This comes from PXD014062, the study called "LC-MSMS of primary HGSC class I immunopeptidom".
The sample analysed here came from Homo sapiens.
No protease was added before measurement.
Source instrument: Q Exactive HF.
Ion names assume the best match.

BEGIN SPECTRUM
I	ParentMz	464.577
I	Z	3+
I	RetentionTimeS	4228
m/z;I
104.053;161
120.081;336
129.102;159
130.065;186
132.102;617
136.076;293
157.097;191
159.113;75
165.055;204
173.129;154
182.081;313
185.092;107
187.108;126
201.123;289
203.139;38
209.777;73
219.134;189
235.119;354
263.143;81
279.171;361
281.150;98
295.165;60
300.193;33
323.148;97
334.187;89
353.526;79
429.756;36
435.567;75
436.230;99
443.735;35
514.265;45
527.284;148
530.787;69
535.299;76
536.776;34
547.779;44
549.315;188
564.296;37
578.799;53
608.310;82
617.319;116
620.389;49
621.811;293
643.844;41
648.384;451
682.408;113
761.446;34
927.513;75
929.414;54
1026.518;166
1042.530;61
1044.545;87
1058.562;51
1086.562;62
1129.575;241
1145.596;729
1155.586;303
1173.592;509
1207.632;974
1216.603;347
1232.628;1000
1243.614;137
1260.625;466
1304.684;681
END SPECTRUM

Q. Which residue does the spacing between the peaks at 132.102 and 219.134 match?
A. The gap equals 87.032 and corresponds to serine (S), which has a residue mass of 87.032.

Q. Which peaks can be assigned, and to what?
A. 120.08 (imm. F) | 132.10 (y1) | 157.10 (a2) | 185.09 (b2) | 201.12 (y2-H2O) | 219.13 (y2) | 435.57 (y10+++) | 443.74 (b7++) | 530.79 (y8++) | 536.78 (b8++) | 621.81 (b10-H2O++) | 643.84 (y10-H2O++) | 1145.60 (a9) | 1155.59 (b9-H2O) | 1173.59 (b9) | 1207.63 (y9) | 1232.63 (a10) | 1260.63 (b10) | 1304.68 (y10)

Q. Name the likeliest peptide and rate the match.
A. SPFNRRQWTSL 0.99